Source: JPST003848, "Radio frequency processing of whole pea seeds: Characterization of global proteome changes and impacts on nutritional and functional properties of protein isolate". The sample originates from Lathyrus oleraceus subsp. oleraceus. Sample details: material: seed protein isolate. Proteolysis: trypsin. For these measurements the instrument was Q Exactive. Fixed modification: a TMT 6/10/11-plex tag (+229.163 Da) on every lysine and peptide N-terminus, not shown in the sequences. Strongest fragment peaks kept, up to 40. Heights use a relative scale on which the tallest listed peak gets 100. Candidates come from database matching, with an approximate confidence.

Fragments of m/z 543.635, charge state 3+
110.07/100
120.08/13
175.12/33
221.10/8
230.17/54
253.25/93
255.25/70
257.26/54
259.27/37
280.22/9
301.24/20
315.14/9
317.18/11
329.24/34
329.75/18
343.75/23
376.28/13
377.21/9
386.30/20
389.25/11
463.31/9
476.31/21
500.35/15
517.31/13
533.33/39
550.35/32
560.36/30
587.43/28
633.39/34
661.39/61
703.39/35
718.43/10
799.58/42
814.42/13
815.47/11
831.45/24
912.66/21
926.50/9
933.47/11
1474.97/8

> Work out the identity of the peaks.
110.07: immonium H; 661.39: b4; 230.17: cleaved tag; 533.33: b3; 703.39: y5; 633.39: a4; 329.24: b1; 175.12: y1; 831.45: y6; 476.31: b2; 301.24: a1; 517.31: y4; 814.42: y6-NH3; 120.08: immonium F; 389.25: y3; 926.50: b6

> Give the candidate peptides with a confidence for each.
VFGQHQWQTLR (0.99)
Probably co-isolated: KVIISAPSK/3 at m/z 544.03, with 376.28: y1; 463.31: y2; 560.36: y3; 718.43: y5; 799.58: b3; 912.66: b4